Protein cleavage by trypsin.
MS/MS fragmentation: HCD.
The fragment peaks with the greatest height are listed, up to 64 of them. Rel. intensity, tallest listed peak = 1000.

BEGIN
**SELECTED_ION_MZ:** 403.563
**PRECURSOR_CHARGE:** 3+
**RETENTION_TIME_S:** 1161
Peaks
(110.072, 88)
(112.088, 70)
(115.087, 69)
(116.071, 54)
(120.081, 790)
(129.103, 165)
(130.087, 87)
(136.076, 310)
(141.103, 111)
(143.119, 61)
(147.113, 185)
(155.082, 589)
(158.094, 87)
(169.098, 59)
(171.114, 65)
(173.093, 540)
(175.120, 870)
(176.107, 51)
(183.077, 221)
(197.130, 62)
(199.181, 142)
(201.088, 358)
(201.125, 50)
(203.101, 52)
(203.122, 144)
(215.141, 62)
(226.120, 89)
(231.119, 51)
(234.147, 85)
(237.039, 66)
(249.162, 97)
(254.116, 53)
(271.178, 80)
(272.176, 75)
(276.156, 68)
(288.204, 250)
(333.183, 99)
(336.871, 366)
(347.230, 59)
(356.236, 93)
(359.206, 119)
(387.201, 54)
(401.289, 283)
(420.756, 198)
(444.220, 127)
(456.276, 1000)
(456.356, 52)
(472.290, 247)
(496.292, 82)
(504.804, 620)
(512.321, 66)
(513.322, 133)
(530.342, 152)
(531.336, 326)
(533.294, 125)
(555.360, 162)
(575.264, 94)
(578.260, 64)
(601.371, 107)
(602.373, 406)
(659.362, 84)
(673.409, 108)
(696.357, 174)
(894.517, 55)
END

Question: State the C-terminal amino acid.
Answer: Arginine, symbol R.

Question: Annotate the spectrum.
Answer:
- imm(R-NH3), 112.088
- y1-NH3, 158.094
- a2, 173.093
- y1, 175.120
- b2-H2O, 183.077
- b2, 201.088
- y9^3, 336.871
- y6^2, 356.236
- y7^2, 420.756
- y8^2, 456.276
- y9-NH3^2, 496.292
- y9^2, 504.804
- y5, 555.360
- y8-NH3, 894.517

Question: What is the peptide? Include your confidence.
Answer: AEPAERPILGR (strong, 95%)